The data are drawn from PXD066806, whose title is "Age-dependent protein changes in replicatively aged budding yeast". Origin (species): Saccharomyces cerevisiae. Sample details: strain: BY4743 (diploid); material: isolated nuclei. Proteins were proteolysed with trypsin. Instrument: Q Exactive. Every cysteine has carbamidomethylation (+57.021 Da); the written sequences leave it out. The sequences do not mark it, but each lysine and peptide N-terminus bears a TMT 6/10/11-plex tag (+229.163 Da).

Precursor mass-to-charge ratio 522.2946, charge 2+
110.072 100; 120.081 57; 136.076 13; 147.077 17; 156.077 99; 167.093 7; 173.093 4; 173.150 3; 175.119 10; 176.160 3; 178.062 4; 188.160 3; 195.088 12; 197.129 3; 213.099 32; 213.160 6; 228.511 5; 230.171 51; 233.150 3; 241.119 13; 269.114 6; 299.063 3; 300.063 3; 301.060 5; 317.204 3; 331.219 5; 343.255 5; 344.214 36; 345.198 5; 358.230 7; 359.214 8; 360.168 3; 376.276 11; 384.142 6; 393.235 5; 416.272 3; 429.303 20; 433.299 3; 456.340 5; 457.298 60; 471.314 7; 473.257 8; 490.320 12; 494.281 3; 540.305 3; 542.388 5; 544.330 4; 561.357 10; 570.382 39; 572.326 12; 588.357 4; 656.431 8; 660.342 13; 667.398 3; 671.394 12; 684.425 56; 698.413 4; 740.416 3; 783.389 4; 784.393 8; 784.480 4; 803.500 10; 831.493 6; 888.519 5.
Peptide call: NLLNFGH (98%)
PTMs: only the fixed ones; Formula: C45[13C]4H75N12[15N]O12; Calculated monoisotopic mass: 1042.5763 Da; Precursor error: -1.6 ppm; Intensity explained: 68%; Cleavages seen: 6 of 6; Organism: Saccharomyces cerevisiae; Residues whose order the peaks leave open: none
Peak annotations: 110.072 (H immonium); 120.081 (F immonium); 156.077 (y1); 195.088 (y2-H2O); 213.099 (y2); 230.171 (intact tag); 344.214 (b1); 360.168 (y3); 429.303 (a2); 457.298 (b2); 542.388 (a3); 570.382 (b3); 656.431 (a4); 667.398 (b4-NH3); 684.425 (b4); 803.500 (a5); 831.493 (b5); 888.519 (b6)